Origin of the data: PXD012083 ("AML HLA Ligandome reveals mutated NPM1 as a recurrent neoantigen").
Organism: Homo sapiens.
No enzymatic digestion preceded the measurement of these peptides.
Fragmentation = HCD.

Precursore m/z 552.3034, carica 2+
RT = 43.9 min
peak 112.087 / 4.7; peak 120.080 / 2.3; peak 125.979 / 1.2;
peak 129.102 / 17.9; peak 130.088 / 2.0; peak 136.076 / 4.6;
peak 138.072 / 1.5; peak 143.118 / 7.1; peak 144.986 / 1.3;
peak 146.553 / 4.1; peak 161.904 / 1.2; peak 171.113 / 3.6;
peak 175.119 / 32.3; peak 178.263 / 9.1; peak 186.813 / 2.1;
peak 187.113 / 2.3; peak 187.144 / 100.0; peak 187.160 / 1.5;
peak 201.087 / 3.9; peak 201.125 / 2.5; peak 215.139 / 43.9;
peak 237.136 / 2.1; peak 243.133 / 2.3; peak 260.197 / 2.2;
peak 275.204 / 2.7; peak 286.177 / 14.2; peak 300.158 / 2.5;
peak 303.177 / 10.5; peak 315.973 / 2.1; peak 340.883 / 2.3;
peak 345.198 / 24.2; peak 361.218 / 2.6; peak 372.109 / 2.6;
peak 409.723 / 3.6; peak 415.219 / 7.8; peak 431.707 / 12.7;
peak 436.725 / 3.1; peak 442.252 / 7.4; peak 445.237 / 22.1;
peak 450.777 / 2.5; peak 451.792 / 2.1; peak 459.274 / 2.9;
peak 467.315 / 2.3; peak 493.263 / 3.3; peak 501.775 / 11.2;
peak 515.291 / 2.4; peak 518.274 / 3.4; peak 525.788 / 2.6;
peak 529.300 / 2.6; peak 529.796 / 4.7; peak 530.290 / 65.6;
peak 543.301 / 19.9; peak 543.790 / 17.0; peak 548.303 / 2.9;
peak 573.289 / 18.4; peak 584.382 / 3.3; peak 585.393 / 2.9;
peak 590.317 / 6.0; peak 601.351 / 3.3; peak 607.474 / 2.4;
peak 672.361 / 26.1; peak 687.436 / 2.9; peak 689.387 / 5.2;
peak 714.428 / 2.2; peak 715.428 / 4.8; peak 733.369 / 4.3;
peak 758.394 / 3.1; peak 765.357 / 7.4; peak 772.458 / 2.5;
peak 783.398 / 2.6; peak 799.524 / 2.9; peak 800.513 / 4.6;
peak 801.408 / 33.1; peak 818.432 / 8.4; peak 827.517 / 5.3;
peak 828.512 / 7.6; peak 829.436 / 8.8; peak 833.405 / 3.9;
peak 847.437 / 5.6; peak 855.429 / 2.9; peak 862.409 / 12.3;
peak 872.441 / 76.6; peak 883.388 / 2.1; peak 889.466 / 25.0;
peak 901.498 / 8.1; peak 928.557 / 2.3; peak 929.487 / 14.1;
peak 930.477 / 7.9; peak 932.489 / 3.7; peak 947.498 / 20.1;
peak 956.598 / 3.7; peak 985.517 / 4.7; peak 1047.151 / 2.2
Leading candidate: TLAEVMRQR [99%]
Formula: C45H82N16O14S | Calculated monoisotopic mass: 1102.5917 Da | Error: +0.5 ppm | Explained intensity: 63% | Backbone bonds with an ion: 8 of 8 | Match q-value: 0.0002 | Observed mass: 1102.592 Da | Order taken from the database: none
Assigned peaks: {"imm. R-NH3": 112.09, "y1": 175.12, "a2": 187.14, "internal-AE": 201.09, "b2": 215.14, "b3": 286.18, "internal-AEV": 300.16, "y2": 303.18, "y5(2+)": 345.20, "y6(2+)": 409.72, "b4": 415.22, "y7-NH3(2+)": 436.73, "y3-NH3": 442.25, "y7(2+)": 445.24, "y3": 459.27, "y8-NH3(2+)": 493.26, "y8(2+)": 501.78, "prec-H2O(2+)": 543.30, "prec-NH3(2+)": 543.79, "y4-NH3": 573.29, "y4": 590.32, "y5-NH3": 672.36, "y5": 689.39, "y6-NH3": 801.41, "y6": 818.43, "y7-NH3": 872.44, "y7": 889.47, "a8": 901.50, "b8": 929.49, "y8-NH3": 985.52}